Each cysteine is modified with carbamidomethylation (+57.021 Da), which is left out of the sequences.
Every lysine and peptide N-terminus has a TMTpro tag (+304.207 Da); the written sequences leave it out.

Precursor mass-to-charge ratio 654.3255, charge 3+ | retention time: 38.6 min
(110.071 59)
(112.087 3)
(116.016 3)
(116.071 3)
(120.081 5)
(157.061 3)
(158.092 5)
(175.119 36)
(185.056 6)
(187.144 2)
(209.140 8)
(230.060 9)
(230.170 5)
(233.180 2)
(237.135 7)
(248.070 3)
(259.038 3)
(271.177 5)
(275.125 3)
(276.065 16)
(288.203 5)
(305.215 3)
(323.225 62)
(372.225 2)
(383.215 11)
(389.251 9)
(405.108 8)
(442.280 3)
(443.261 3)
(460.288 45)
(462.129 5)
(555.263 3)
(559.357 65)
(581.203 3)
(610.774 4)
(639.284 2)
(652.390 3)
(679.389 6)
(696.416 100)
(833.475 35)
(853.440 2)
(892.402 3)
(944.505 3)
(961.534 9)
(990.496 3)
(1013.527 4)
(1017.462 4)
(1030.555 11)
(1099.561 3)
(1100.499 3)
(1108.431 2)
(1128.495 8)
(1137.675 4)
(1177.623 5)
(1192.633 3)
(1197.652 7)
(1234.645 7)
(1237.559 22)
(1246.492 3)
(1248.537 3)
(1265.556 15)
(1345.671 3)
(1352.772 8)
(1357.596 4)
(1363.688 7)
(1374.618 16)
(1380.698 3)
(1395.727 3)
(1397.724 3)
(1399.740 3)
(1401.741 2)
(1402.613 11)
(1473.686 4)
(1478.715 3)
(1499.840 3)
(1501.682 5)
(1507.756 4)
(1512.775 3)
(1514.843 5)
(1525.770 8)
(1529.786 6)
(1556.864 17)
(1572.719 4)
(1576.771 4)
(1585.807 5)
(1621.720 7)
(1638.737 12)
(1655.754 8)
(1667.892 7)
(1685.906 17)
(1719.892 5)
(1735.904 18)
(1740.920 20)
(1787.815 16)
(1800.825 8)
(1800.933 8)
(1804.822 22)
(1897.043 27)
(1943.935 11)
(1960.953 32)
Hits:
1. CDEGFSQHHVATIR [99%]
PTMs: only the fixed ones; Formula: C77[13C]7H130N24[15N]2O26S; Precursor error: +0.0 ppm; Bond coverage: 8 of 13; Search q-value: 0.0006; Organism: Rattus norvegicus; Cleavage: one end was not made by the enzyme; Order not fixed by the main ion series: C1-S6
Peak annotations: 110.071 -> immonium H | 112.087 -> immonium R-NH3 | 120.081 -> immonium F | 158.092 -> y1-NH3 | 175.119 -> y1 | 209.140 -> internal HV-CO | 237.135 -> internal HV | 271.177 -> y2-NH3 | 275.125 -> internal HH | 288.203 -> y2 | 305.215 -> whole tag | 372.225 -> y3-NH3 | 389.251 -> y3 | 442.280 -> y4-H2O | 443.261 -> y4-NH3 | 460.288 -> y4 | 559.357 -> y5 | 679.389 -> y6-NH3 | 696.416 -> y6 | 833.475 -> y7 | 944.505 -> y8-NH3 | 961.534 -> y8 | 1030.555 -> y9-H2O | 1100.499 -> a7 | 1128.495 -> b7 | 1177.623 -> y10-H2O | 1234.645 -> y11-H2O | 1237.559 -> a8 | 1248.537 -> b8-NH3 | 1265.556 -> b8 | 1363.688 -> y12-H2O | 1374.618 -> a9 | 1402.613 -> b9 | 1473.686 -> a10 | 1478.715 -> y13-H2O | 1501.682 -> b10 | 1572.719 -> b11 | 1655.754 -> b12-H2O | 1960.953 -> precursor

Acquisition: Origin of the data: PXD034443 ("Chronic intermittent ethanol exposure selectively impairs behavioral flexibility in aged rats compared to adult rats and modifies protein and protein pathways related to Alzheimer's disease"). The biological source of the sample is Rattus norvegicus. Sample conditions: material: hippocampus; time: young adult (8 weeks old at start); tmt mix: ethanol gavage and water gavage rats; fraction: 3. Protein cleavage by trypsin. MS/MS acquired on Q Exactive HF.